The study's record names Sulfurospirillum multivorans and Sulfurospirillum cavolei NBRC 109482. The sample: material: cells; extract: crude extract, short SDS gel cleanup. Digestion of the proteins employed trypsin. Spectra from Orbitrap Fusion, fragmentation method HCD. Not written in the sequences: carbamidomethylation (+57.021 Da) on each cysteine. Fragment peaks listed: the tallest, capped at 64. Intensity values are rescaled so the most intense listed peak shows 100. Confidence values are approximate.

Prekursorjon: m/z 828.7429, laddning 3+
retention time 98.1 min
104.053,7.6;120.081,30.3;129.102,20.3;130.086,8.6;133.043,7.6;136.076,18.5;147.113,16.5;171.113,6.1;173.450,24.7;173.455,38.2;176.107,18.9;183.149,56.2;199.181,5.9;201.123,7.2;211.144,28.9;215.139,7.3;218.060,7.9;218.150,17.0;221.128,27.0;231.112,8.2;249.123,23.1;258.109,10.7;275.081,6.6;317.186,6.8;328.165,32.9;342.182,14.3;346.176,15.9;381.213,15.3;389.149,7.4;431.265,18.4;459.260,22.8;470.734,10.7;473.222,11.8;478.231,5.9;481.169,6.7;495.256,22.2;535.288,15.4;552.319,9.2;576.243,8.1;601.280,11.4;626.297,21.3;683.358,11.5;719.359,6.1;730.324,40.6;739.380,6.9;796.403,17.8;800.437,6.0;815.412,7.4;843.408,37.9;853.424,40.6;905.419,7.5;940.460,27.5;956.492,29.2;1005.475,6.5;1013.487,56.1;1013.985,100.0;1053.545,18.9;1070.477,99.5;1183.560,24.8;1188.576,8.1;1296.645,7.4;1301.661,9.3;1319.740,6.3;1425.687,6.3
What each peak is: 147.113 -> y1 +K, 218.150 -> y2 +A, 381.213 -> y3 +Y, 495.256 -> y4 +N, 626.297 -> y5 +M, 739.380 -> y6 +L, 796.403 -> y7 +G, 853.424 -> y8 +G, 1070.477 -> y10 +GC, 1183.560 -> y11 +I, 1296.645 -> y12 +L, 1425.687 -> y13 +E, 1013.487 -> y18^2, 249.123 -> b2 +FT, 346.176 -> b3 +P, 459.260 -> b4 +I, 800.437 -> b7 +PPF, 1188.576 -> b10 +MQE, 1301.661 -> b11 +L, 129.102 -> y1-18, 130.086 -> y1-17, 201.123 -> y2-17, 478.231 -> y4-17, 231.112 -> b2-18, 328.165 -> b3-18, 221.128 -> a2, 431.265 -> a4, 171.113 -> int IG, 183.149 -> int PI-28, 211.144 -> int PI, 218.060 -> int GC, 258.109 -> int QE, 275.081 -> int GCG, 342.182 -> int PPF, 389.149 -> int MQE, 473.222 -> int PPFM, 552.319 -> int PIPPF, 601.280 -> int PPFMQ, 683.358 -> int PIPPFM, 730.324 -> int PPFMQE, 104.053 -> Imm-M, 120.081 -> Imm-F, 133.043 -> Imm-C(cam), 136.076 -> Imm-Y, 1013.985 -> y18^2 iso1
Candidate: FTPIPPFMQELIGCGGLMNYAK
Confidence: 0.99
Chemical formula: C114H174N26O30S3
Theoretical neutral mass: 2483.2051 Da
Mass error: +0.7 ppm
Cleavages seen: 16 of 21
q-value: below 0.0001
Species: Sulfurospirillum multivorans
Measured neutral mass: 2483.207 Da
Residues the ladder does not order: F1-T2, P5-F7, M8-Q9, G13-C14